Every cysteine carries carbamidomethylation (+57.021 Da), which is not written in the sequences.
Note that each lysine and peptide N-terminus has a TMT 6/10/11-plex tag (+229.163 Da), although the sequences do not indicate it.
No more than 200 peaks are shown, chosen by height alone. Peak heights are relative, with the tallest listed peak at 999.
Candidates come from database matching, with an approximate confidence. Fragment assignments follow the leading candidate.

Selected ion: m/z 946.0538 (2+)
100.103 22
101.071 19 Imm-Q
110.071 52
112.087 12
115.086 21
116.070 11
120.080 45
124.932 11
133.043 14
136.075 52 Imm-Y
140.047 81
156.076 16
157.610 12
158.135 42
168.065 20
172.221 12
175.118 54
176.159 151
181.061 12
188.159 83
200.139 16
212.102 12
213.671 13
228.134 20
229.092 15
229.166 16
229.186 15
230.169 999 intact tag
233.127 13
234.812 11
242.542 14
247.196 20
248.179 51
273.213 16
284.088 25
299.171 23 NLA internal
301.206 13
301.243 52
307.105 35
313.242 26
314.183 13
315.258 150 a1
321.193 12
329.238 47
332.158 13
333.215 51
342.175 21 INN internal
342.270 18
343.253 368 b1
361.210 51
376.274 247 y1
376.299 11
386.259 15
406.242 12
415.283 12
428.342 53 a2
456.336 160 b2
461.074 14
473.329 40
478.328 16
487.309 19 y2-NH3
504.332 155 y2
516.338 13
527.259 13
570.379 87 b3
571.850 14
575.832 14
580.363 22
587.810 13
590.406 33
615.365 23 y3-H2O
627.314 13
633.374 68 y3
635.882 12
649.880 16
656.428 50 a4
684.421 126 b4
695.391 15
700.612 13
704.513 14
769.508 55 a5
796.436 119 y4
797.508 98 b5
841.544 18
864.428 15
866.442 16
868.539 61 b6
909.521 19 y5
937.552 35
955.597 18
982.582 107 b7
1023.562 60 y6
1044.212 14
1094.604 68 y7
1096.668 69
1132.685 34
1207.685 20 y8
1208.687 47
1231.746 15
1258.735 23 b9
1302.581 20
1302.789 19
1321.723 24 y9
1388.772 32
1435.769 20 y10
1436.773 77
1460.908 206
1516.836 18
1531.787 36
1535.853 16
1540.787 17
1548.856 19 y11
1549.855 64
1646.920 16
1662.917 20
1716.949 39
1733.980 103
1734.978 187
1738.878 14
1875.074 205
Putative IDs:
#1 LINNLANIYEQK (confidence 0.99)
From protein: Uncharacterized protein (NEMVEDRAFT_v1g219438, A7SYB6)
Stretches of unproven order: none

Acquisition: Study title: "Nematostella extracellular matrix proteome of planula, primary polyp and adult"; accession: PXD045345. Organism: Nematostella vectensis. Sample details: material: decellularized mesoglea (extracellular matrix). Peptides were generated by digestion with trypsin. The mass spectrometer was Q Exactive.